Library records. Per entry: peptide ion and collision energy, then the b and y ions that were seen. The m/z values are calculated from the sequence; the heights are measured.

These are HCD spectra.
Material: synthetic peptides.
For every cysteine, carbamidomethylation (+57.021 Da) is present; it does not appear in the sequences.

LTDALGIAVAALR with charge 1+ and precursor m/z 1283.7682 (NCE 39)
175.1190 709 (y(1))
215.1390 70 (b(2))
288.2030 90 (y(2))
330.1660 330 (b(3))
359.2401 110 (y(3))
401.2031 380 (b(4))
430.2773 120 (y(4))
514.2871 80 (b(5))
529.3456 80 (y(5))
571.3086 370 (b(6))
600.3828 90 (y(6))
684.3926 110 (b(7))
713.4669 50 (y(7))
755.4298 100 (b(8))
770.4883 80 (y(8))
854.4982 30 (b(9))
883.5724 60 (y(9))
954.6095 999 (y(10))
1069.6365 60 (y(11))

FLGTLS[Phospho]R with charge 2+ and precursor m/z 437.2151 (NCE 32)
175.1190 759 (y(1))
261.1598 999 (b(2))
318.1812 120 (b(3))
342.1173 80 (y(2))
532.3130 140 (b(5))
556.2491 50 (y(4))
613.2705 829 (y(5))
726.3546 200 (y(6))

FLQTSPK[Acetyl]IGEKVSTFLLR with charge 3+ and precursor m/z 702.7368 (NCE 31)
175.1190 80 (y(1))
261.1598 150 (b(2))
288.2030 10 (y(2))
389.2183 70 (b(3))
401.2871 10 (y(3))
482.3029 10 (y(8)^2)
548.3555 20 (y(4))
575.3350 70 (y(10)^2)
631.8770 70 (y(11)^2)
649.4032 50 (y(5))
716.9297 70 (y(12)^2)
736.4352 160 (y(6))
765.4561 999 (y(13)^2)
808.9722 450 (y(14)^2)
835.5036 150 (y(7))
859.4960 519 (y(15)^2)
923.5253 320 (y(16)^2)
963.5986 80 (y(8))
980.0673 30 (y(17)^2)
1092.6411 30 (y(9))
1149.6626 360 (y(10))
1262.7467 150 (y(11))

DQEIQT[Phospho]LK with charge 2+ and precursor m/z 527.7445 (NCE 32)
147.1128 210 (y(1))
244.0928 999 (b(2))
260.1969 170 (y(2))
341.6804 30 (y(5)^2)
373.1354 450 (b(3))
441.2109 170 (y(3))
486.2195 40 (b(4))
569.2695 220 (y(4))
682.3535 519 (y(5))
811.3961 549 (y(6))

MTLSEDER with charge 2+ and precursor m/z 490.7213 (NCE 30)
175.1190 100 (y(1))
233.0954 290 (b(2))
304.1616 490 (y(2))
374.6772 10 (y(6)^2)
419.1885 70 (y(3))
548.2311 140 (y(4))
635.2631 869 (y(5))
748.3472 999 (y(6))
849.3948 569 (y(7))

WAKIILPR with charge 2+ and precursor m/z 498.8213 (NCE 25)
258.1237 210 (b(2))
272.1717 100 (y(2))
306.2156 10 (y(5)^2)
370.2631 849 (y(6)^2)
385.2558 190 (y(3))
386.2187 180 (b(3))
405.7816 190 (y(7)^2)
498.3398 999 (y(4))
611.4239 829 (y(5))
725.4709 60 (b(6))
739.5189 450 (y(6))
810.5560 210 (y(7))

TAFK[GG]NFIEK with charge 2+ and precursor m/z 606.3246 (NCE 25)
147.1128 110 (y(1))
173.0921 190 (b(2))
276.1554 140 (y(2))
320.1605 50 (b(3))
389.2395 50 (y(3))
446.7480 30 (y(6)^2)
520.2822 999 (y(7)^2)
536.3079 50 (y(4))
555.8007 170 (y(8)^2)
562.2984 80 (b(4))
650.3508 250 (y(5))
676.3413 20 (b(5))
823.4097 40 (b(6))
892.4887 260 (y(6))
936.4938 80 (b(7))
1039.5571 370 (y(7))
1065.5364 70 (b(8))
1110.5942 20 (y(8))

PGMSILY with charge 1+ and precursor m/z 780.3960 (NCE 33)
155.0815 431 (b(2))
182.0812 42 (y(1))
286.1220 558 (b(3))
295.1652 158 (y(2))
373.1540 999 (b(4))
486.2381 631 (b(5))
599.3221 273 (b(6))

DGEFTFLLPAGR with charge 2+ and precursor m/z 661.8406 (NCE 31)
173.0557 130 (b(2))
175.1190 20 (y(1))
232.1404 30 (y(2))
302.0983 460 (b(3))
303.1775 30 (y(3))
400.2303 999 (y(4))
449.1667 70 (b(4))
513.3143 529 (y(5))
550.2144 70 (b(5))
626.3984 529 (y(6))
697.2828 60 (b(6))
773.4669 669 (y(7))
810.3668 40 (b(7))
874.5145 569 (y(8))
1021.5829 210 (y(9))

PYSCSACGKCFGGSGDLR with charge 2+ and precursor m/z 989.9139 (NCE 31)
175.1190 120 (y(1))
261.1234 130 (b(2))
288.2030 999 (y(2))
348.1554 170 (b(3))
460.2514 30 (y(4))
508.1860 40 (b(4))
547.2834 30 (y(5))
595.2181 30 (b(5))
604.3049 40 (y(6))
657.2899 30 (y(12)^2)
661.3264 220 (y(7))
666.2552 30 (b(6))
808.3948 140 (y(8))
816.3398 90 (y(15)^2)
826.2858 30 (b(7))
859.8558 460 (y(16)^2)
941.3875 140 (y(17)^2)
968.4254 370 (y(9))
1011.4023 100 (b(9))
1096.5204 40 (y(10))
1153.5419 240 (y(11))
1313.5725 180 (y(12))
1384.6096 90 (y(13))
1471.6416 40 (y(14))